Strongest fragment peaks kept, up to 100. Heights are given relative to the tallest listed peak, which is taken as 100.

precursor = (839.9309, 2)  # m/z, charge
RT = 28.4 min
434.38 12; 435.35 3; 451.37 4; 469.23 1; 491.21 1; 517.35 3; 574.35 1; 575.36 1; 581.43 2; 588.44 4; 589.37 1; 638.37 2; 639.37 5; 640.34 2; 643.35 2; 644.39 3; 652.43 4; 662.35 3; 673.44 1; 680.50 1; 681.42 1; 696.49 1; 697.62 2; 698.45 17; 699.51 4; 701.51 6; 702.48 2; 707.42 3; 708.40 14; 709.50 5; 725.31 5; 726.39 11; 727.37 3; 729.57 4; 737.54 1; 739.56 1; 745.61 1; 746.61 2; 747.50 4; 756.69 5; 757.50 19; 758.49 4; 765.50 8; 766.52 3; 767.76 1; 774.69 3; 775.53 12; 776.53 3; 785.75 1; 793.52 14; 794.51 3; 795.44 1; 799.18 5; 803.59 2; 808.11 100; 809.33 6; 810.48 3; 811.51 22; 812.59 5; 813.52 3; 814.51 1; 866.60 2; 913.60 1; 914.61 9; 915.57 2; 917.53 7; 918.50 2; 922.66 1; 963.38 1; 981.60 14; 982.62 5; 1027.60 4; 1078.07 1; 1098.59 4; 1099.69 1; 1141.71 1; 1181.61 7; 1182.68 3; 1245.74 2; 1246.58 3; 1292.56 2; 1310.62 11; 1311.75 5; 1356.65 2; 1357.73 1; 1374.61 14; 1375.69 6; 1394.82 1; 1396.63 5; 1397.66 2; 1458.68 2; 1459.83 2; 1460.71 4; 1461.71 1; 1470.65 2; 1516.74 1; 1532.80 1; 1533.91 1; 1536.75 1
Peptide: (+304.21)-EM(+15.99)AITDC(+57.02)SK(+304.21)
P(correct): 90%
Molecular formula: C55[13C]14H119N17[15N]2O24S2; Theoretical neutral mass: 1677.8527 Da; Mass error: -3.3 ppm; Matched intensity: 20%; Bonds covered: 6 of 8; Protein: Tetratricopeptide repeat domain 1 (Ttc1, A0ABK0LFF9); Protein positions: 172-180
Peak labels: 434.38: b1; 435.35: b1 iso1; 451.37: y1; 581.43: b2; 652.43: b3; 698.45: y3; 699.51: y3 iso1; 747.50: b4-H2O; 765.50: b4; 766.52: b4 iso1; 914.61: y5; 915.57: y5 iso1; 981.60: b6; 982.62: b6 iso1; 1027.60: y6; 1098.59: y7; 1099.69: y7 iso1; 1245.74: y8

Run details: Organism: Rattus rattus. Experimental condition: material: INS-1E insulinoma cells; strain: INS-1E. Digestion enzyme: trypsin. MS2 spectra: CID, acquired on LTQ Orbitrap Velos. Expect fragment mass errors of up to 0.5 m/z.